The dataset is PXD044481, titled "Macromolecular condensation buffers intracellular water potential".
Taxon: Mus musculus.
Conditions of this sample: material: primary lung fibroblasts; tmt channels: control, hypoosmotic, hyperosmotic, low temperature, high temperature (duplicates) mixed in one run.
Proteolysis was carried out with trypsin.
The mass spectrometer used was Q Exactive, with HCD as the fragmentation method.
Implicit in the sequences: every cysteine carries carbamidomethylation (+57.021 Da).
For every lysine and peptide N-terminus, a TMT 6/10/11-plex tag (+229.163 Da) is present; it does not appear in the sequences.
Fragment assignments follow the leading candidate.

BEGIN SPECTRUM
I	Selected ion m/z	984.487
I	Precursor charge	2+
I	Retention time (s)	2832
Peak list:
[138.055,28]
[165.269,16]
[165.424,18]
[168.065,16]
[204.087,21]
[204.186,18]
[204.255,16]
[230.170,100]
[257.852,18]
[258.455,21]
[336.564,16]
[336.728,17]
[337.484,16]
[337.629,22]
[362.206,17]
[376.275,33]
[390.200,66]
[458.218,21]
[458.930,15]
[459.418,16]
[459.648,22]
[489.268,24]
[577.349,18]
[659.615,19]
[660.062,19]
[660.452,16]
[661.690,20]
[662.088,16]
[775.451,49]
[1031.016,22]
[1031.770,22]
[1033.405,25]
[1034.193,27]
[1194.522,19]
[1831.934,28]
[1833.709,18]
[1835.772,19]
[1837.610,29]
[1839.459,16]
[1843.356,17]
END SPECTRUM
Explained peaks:
- y1 +K, 376.275
- y3 +SN, 577.349
- y5 +PT, 775.451
- b1 +C, 390.200
- b2 +V, 489.268
- a1, 362.206
- tag ion, 230.170
Peptide: CVSCQNTNPTSNK (confidence 0.90)
Mods: only the fixed ones; Calculated mass: 1966.9606 Da; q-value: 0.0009; Neutral mass: 1966.959 Da